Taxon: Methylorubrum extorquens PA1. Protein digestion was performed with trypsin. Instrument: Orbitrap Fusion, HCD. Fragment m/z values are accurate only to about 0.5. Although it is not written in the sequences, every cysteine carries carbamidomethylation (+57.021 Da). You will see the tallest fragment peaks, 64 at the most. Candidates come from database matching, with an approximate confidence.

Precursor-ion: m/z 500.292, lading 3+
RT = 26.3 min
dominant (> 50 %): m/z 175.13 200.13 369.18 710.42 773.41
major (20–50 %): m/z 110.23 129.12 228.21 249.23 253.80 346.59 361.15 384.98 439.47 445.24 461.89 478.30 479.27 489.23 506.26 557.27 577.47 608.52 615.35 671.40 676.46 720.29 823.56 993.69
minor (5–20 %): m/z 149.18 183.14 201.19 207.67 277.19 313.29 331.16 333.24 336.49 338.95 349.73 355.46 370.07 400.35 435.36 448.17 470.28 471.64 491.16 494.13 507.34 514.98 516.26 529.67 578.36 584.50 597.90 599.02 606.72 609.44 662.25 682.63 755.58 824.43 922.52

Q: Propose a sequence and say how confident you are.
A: RPGQVTALVAHPPR [99%]

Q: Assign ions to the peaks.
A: 175.13: y1, 369.18: y3, 506.26: y4, 253.80: y4++, 577.47: y5, 676.46: y6, 338.95: y6++, 710.42: b7, 823.56: b8, 922.52: b9, 461.89: b9++, 993.69: b10, 129.12: a1, 110.23: imm(H), 370.07: y3 13C, 507.34: y4 13C, 578.36: y5 13C, 824.43: b8 13C

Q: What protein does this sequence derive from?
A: Xanthine dehydrogenase family protein molybdopterin-binding subunit (KEC54_04570, A0AAX3WJ36), residues 228 to 241 (not unique: other genes encoding it, 1).

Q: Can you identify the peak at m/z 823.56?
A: m/z 823.56 = b8; the first 8 residues (RPGQVTAL), charge 1+.

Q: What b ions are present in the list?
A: b7, b8, b9 and b10.